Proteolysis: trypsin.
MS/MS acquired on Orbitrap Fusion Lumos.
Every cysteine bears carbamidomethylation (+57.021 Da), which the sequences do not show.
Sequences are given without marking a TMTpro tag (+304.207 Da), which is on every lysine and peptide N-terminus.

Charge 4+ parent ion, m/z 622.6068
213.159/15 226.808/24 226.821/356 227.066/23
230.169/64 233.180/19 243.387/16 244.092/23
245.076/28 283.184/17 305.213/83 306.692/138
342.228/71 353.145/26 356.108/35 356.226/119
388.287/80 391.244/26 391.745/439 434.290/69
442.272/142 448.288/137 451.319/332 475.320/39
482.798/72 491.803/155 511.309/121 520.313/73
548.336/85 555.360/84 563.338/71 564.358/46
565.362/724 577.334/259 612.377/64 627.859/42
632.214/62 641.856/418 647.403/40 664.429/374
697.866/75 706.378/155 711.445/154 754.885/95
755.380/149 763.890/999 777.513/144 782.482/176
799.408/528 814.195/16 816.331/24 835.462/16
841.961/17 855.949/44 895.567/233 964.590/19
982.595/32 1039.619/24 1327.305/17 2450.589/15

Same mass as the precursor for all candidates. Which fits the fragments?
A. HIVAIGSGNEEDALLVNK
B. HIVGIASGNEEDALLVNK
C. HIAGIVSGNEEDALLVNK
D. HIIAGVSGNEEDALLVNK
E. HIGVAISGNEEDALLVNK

(E)

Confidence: very strong, 99%
Peak annotations:
y1+ +K: 451.319
y2+ +N: 565.362
y2++: 283.184
y3+ +V: 664.429
y4+ +L: 777.513
b1+ +H: 442.272
b2+ +I: 555.360
b3+ +G: 612.377
b3++: 306.692
b4+ +V: 711.445
b4++: 356.226
b5+ +A: 782.482
b5++: 391.745
b6+ +I: 895.567
b6++: 448.288
b7+ +S: 982.595
b7++: 491.803
b8+ +G: 1039.619
b8++: 520.313
b9++ +N: 577.334
b10++ +E: 641.856
b11++ +E: 706.378
b12++ +D: 763.890
b13++ +A: 799.408
b14++ +L: 855.949
y1-NH3+: 434.290
y2-NH3+: 548.336
y3-NH3+: 647.403
b7-H2O+: 964.590
b7-H2O++: 482.798
b8-H2O++: 511.309
b11-NH3++: 697.866
b12-H2O++: 754.885
b12-NH3++: 755.380
internal-LV: 213.159
internal-ED-H2O: 227.066
internal-NE: 244.092
internal-ED: 245.076
cleaved tag: 305.213